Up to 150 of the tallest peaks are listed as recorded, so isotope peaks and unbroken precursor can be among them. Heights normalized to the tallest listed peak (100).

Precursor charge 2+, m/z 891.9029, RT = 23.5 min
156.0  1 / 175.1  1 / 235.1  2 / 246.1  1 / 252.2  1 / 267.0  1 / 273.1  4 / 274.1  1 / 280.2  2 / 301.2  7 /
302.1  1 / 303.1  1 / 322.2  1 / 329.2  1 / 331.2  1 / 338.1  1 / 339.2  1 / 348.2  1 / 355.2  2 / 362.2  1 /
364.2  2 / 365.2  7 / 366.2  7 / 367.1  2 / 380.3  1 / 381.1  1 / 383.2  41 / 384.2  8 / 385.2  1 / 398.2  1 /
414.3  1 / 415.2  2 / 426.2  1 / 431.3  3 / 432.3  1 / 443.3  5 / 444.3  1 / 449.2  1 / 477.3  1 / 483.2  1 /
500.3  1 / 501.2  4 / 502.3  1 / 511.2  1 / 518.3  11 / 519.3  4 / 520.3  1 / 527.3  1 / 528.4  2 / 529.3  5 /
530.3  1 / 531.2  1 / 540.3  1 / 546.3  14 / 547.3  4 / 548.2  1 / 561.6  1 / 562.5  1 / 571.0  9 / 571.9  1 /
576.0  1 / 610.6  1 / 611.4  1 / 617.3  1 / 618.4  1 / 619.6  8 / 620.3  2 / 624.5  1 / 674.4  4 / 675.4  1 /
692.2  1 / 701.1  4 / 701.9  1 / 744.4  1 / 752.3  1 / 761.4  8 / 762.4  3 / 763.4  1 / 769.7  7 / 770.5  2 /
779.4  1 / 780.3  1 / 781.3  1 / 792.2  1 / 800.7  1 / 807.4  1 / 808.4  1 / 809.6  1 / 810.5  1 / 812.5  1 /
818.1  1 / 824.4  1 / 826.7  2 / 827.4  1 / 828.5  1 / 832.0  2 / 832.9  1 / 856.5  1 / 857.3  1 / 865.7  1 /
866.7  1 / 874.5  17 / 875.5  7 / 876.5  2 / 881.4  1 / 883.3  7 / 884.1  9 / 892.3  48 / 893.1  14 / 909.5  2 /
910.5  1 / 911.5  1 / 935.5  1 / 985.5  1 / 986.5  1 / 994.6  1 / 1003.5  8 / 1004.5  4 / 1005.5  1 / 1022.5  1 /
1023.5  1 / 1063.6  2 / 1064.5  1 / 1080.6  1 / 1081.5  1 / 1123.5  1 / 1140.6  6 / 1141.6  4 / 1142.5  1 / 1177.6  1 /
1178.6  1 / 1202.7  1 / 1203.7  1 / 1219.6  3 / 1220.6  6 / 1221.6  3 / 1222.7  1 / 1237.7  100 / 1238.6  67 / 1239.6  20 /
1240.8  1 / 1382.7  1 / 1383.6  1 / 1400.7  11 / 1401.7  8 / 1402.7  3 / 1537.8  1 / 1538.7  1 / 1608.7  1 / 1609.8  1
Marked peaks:
y3 +QQR: 431.3
y6 +GGE: 674.4
y7 +S: 761.4
y8 +L: 874.5
y9 +E: 1003.5
y10 +H: 1140.6
y10²⁺: 571.0
y11 +P: 1237.7
y11²⁺: 619.6
y12 +Y: 1400.7
y12²⁺: 701.1
y13²⁺ +H: 769.7
b3 +MNH: 383.2
b4 +Y: 546.3
y11-H2O: 1219.6
y11-NH3: 1220.6
b3-H2O: 365.2
b4-H2O: 528.4
b4-NH3: 529.3
a4: 518.3
b3 isotope: 384.2
y3 isotope: 432.3
b4-NH3 isotope: 530.3
b4 isotope: 547.3
y6 isotope: 675.4
y8 isotope: 875.5
y10 isotope: 1141.6
y11-NH3 isotope: 1221.6
y11 isotope: 1238.6
y12 isotope: 1401.7
First choice: MNHYPHELSGGEQQR 0.99
PTMs: none
Monoisotopic mass: 1781.7904 Da
Precursor mass error: +0.5 ppm
Bond coverage: 9 of 14
Order not fixed by the main ion series: M1-N2, G10-E12, Q13-R15

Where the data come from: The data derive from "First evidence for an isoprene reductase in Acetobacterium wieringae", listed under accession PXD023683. Experimental condition: organism: enrichment culture (Acetobacterium wieringae and Comamonas sp.); material: cells; medium: H2/bicarbonate minimal medium; treatment: no isoprene; time: 10 days. Proteolysis was carried out with trypsin. The peptide ions were fragmented by HCD; the mass spectrometer was Orbitrap Fusion Lumos. Fragment tolerance: 0.5 m/z.